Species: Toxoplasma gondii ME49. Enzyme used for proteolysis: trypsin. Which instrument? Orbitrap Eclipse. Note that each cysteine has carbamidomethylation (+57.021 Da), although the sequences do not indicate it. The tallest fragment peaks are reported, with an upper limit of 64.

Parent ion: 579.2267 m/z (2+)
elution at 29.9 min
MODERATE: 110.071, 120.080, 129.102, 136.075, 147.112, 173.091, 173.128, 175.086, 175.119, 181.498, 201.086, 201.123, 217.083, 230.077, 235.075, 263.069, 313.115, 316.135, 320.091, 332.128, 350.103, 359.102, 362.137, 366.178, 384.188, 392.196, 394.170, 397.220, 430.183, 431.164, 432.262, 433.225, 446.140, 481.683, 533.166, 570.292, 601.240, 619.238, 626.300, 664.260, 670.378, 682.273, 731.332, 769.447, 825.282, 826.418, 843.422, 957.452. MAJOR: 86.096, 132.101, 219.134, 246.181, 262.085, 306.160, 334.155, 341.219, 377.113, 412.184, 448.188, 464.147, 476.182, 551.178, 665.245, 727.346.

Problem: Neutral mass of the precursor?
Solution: It is 1156.439 Da, since (m/z − 1.00728) × 2 gives that value.

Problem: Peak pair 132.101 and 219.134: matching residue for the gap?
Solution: The residue matching the gap of 87.033 is serine (S), residue mass 87.032.

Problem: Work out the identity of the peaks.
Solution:
86.096,imm L/I
132.101,y1
201.123,y2-H2O
219.134,y2
262.085,b3
313.115,b4-CH4SO
320.091,internal GM(ox)D
350.103,internal SM(ox)D
359.102,b4-H2O
362.137,internal M(ox)DV
377.113,b4
412.184,b5-CH4SO
448.188,a5
464.147,internal SM(ox)DN
476.182,b5
664.260,y6-H2O
665.245,y6-NH3
682.273,y6
825.282,b8

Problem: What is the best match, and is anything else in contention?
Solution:
- GGM(ox)DVSM(ox)DNSL 0.99